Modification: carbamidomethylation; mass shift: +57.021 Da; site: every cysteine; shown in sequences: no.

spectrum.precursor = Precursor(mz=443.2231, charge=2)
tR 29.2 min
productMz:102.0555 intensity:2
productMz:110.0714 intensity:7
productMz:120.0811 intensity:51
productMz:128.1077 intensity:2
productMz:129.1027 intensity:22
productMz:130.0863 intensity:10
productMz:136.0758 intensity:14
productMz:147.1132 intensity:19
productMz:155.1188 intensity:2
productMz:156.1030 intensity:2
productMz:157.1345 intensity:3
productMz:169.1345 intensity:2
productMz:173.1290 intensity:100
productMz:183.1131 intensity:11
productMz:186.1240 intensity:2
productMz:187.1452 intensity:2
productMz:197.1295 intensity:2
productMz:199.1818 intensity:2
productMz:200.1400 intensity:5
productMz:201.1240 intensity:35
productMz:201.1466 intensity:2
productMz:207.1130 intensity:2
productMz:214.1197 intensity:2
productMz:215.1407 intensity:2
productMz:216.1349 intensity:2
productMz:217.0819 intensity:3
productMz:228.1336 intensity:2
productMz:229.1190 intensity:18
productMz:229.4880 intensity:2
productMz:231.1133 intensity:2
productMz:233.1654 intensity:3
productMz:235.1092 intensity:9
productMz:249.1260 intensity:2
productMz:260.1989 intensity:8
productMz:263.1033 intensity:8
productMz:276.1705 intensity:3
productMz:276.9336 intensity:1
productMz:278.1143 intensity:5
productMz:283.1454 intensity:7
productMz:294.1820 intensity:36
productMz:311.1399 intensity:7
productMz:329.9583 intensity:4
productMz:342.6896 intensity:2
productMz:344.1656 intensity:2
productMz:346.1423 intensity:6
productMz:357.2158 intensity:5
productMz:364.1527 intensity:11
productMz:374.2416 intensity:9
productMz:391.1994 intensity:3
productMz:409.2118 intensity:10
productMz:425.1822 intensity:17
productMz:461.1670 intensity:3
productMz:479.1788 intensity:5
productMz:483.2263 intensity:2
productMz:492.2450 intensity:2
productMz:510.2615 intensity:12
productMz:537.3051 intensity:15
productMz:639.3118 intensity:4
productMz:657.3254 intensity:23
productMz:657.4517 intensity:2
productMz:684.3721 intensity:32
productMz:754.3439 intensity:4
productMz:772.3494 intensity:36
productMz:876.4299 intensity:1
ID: IDFTDFK
Match confidence: high
Chemical formula: C42H60N8O13
Calculated monoisotopic mass: 884.4280 Da
Bonds covered: 6 of 6
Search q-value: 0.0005
Precursor neutral mass: 884.432 Da
Order taken from the database: none
Labelled peaks:
* 120.0811 = immonium F
* 129.1027 = y1-H2O
* 130.0863 = y1-NH3
* 147.1132 = y1
* 201.1240 = a2
* 217.0819 = internal TD
* 229.1190 = b2
* 231.1133 = internal FT-H2O
* 235.1092 = internal DF-CO
* 249.1260 = internal FT
* 263.1033 = internal DF
* 276.1705 = y2-H2O
* 294.1820 = y2
* 346.1423 = internal DFT-H2O
* 364.1527 = internal DFT
* 391.1994 = y3-H2O
* 409.2118 = y3
* 479.1788 = internal DFTD
* 492.2450 = y4-H2O
* 510.2615 = y4
* 639.3118 = y5-H2O
* 657.3254 = y5
* 754.3439 = y6-H2O
* 772.3494 = y6

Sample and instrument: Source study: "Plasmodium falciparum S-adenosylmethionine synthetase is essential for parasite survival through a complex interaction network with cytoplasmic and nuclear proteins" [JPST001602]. The study characterises S-adenosylmethionine synthetase (PfSAMS) of Plasmodium falciparum with a conditional knockdown and proximity-dependent biotin identification (BioID). Parasite lines expressing PfSAMS fused to GFP-BirA were biotin-labelled, and biotinylated proteins from schizonts or gametocytes were enriched on streptavidin and compared with controls to define the PfSAMS interaction network. Sample conditions: organism: Plasmodium falciparum; strain: NF54; extract: streptavidin pull-down of biotinylated proteins; method: nanoLC-MS/MS Orbitrap Exploris 480 DDA positive mode. The protease here was trypsin. Fragmented using HCD.